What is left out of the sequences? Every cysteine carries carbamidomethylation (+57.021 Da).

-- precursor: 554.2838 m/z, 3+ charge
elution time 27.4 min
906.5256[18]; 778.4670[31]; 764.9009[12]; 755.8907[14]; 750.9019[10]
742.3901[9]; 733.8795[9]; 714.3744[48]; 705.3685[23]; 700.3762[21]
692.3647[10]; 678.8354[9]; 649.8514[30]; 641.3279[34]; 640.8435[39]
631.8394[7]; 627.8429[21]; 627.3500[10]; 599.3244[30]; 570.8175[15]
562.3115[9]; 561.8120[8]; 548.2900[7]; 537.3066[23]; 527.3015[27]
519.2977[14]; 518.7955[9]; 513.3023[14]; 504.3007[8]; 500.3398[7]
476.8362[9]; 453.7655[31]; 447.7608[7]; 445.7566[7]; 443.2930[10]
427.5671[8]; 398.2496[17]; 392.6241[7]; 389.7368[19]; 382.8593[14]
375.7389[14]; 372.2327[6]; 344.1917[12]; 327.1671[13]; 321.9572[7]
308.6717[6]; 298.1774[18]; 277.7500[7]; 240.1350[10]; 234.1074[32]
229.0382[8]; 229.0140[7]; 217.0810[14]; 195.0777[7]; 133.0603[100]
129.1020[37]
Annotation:
y1 +N 133.0603
y2 +T 234.1074
b3 +KSR 372.2327
b7 778.4670
b7(2+) 389.7368
b8 +Q 906.5256
b8(2+) 453.7655
b9(2+) +F 527.3015
b10(2+) +S 570.8175
b11(2+) +G 599.3244
b12(2+) +T 649.8514
b13(2+) +E 714.3744
b14(2+) +T 764.9009
y2-NH3 217.0810
b10-H2O(2+) 561.8120
b12-H2O(2+) 640.8435
b13-H2O(2+) 705.3685
b14-H2O(2+) 755.8907
b10-H2O(2+) iso1 562.3115
Potential peptides:
* KSRGVLHQFSGTETN (almost certain, 99%)
Formula: C70H113N23O24
Precursor mass error: -2.0 ppm
Intensity explained: 53%
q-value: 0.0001
Protein: Adenylate kinase 4, mitochondrial (AK4, P27144)
Position in protein: 186-200
Species: Homo sapiens

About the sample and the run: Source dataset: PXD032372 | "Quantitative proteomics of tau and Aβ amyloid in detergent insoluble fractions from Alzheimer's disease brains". The sample comes from Homo sapiens. The digestion used Lys-N. Spectra were recorded on Orbitrap Eclipse using HCD fragmentation.